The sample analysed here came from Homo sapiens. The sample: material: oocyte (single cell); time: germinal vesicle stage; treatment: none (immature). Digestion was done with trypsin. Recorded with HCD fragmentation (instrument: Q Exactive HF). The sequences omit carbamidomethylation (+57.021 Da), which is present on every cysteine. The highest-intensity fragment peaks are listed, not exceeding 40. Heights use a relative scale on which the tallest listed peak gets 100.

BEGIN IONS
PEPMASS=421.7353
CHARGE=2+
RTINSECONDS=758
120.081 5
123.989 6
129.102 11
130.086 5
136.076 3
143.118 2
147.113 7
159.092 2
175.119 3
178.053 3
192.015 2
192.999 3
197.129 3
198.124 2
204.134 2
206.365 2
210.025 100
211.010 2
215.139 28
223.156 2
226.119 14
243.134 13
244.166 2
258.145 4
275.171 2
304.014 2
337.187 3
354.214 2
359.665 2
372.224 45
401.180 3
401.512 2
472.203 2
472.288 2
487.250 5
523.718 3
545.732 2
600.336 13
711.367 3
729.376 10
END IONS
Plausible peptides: {"ELDLPQK": "60%", "LEDLPQK": "20%"}
The peaks leave doubt about the order of one residue pair.
Marked peaks for the first candidate: 147.113 (y1), 275.171 (y2), 372.224 (y3), 600.336 (y5), 243.134 (b2), 129.102 (y1-H2O), 130.086 (y1-NH3), 258.145 (y2-NH3), 354.214 (y3-H2O), 215.139 (a2)